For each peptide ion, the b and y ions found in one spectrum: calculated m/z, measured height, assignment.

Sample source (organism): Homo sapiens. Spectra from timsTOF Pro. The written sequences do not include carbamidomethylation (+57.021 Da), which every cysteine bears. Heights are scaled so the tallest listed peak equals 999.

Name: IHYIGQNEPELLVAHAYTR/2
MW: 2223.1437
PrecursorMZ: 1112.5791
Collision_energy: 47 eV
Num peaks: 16
251.150 296 b2
414.214 384 b3
439.230 368 y3
510.267 663 y4
527.298 519 b4
584.319 184 b5
647.326 999 y5
712.378 551 b6
718.363 400 y6
817.432 240 y7
930.516 304 y8
955.463 264 b8
1043.600 224 y9
1181.559 392 b10
1269.695 328 y11
1398.738 424 y12

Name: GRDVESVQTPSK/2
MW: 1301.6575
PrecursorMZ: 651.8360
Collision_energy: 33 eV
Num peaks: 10
234.145 258 y2
331.198 999 y3
432.245 637 y4
557.268 234 b5
560.304 362 y5
644.300 210 b6
743.368 604 b7
746.404 346 y7
871.427 427 b8
972.474 411 b9

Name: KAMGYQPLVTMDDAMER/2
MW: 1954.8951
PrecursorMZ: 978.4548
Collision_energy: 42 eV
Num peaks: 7
331.180 489 b3
388.201 574 b4
551.265 999 b5
679.323 617 b6
988.528 446 b9
1335.644 255 b12
1405.645 765 y12

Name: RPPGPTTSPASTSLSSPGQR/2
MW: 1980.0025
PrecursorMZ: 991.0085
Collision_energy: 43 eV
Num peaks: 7
457.252 573 y4
544.284 480 y5
707.383 133 b7
831.432 999 y8
932.480 679 y9
1187.601 200 y12
1524.765 400 b16

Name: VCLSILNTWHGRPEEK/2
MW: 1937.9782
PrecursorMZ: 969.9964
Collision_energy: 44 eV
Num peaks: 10
276.155 541 y2
373.190 479 b3
460.222 677 b4
502.251 999 y4
658.352 281 y5
715.373 104 y6
800.433 270 b7
852.432 125 y7
1038.512 114 y8
1139.559 406 y9

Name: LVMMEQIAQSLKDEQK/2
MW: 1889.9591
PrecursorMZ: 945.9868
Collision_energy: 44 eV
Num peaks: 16
275.171 999 y2
344.200 296 b3
404.214 740 y3
519.241 679 y4
604.283 160 b5
647.336 900 y5
732.342 456 b6
760.420 456 y6
845.426 308 b7
847.452 555 y7
916.463 370 b8
975.511 148 y8
1044.522 740 b9
1046.548 530 y9
1159.632 419 y10
1287.690 345 y11

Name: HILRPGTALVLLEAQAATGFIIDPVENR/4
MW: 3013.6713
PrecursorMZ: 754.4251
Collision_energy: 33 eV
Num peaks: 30
289.162 330 y2
307.666 212 y5^2
418.204 374 y3
423.751 231 b8^2
480.293 369 b9^2
517.273 226 y4
520.335 300 b4
529.827 630 b10^2
551.798 98 y9^2
586.369 999 b11^2
614.326 521 y5
642.911 468 b12^2
707.432 359 b13^2
729.353 537 y6
742.951 418 b14^2
806.980 246 b15^2
842.437 537 y7
842.499 290 b16^2
878.017 310 b17^2
928.541 320 b18^2
955.521 192 y8
957.052 226 b19^2
959.578 271 b9
1030.586 118 b20^2
1058.647 54 b10
1102.589 236 y9
1159.611 98 y10
1201.184 182 b23^2
1260.658 54 y11
1331.695 103 y12

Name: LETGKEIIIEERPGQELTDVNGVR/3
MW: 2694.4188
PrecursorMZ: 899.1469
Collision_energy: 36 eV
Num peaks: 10
529.298 537 b5
544.320 999 y5
658.341 548 b6
771.425 107 b7
785.403 526 y14^2
849.924 677 y15^2
906.466 473 y16^2
997.593 451 b9
1076.560 236 b19^2
1084.071 269 y19^2

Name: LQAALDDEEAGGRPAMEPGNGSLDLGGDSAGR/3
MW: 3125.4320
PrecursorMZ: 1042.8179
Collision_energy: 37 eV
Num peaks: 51
232.140 83 y2
242.150 462 b2
313.187 469 b3
384.224 310 b4
390.210 325 y4
497.308 538 b5
562.258 76 y6
612.335 416 b6
619.279 757 y7
663.818 484 b13^2
686.826 999 y15^2
727.362 204 b7
732.363 318 y8
747.863 250 b15^2
751.348 325 y16^2
813.383 98 b16^2
816.868 212 y17^2
847.390 91 y9
852.386 189 y18^2
856.405 379 b8
877.904 220 b17^2
900.913 605 y19^2
960.474 401 y10
978.963 265 y20^2
985.447 166 b9
1007.474 288 y21^2
1011.963 356 b20^2
1035.985 379 y22^2
1047.506 159 y11
1056.484 416 b10
1071.503 522 y23^2
1083.990 371 b22^2
1104.528 469 y12
1113.506 325 b11
1136.025 379 y24^2
1140.532 840 b23^2
1198.045 159 b24^2
1200.546 431 y25^2
1254.587 159 b25^2
1258.059 303 y26^2
1275.592 174 y14
1283.098 257 b26^2
1315.573 431 y27^2
1326.628 394 b13
1369.122 159 b28^2
1372.115 265 y28^2
1372.645 235 y15
1407.633 197 y29^2
1443.152 613 y30^2
1448.157 159 b30^2
1632.728 76 y17

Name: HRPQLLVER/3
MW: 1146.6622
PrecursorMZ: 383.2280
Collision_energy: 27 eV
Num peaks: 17
260.143 447 b4^2
294.167 470 b2
304.162 428 y2
316.685 159 b5^2
373.227 70 b6^2
391.220 229 b3
403.230 808 y3
422.761 124 b7^2
427.758 112 y7^2
505.809 373 y8^2
516.314 927 y4
519.279 999 b4
629.398 340 y5
632.363 142 b5
745.447 179 b6
757.457 209 y6
854.509 57 y7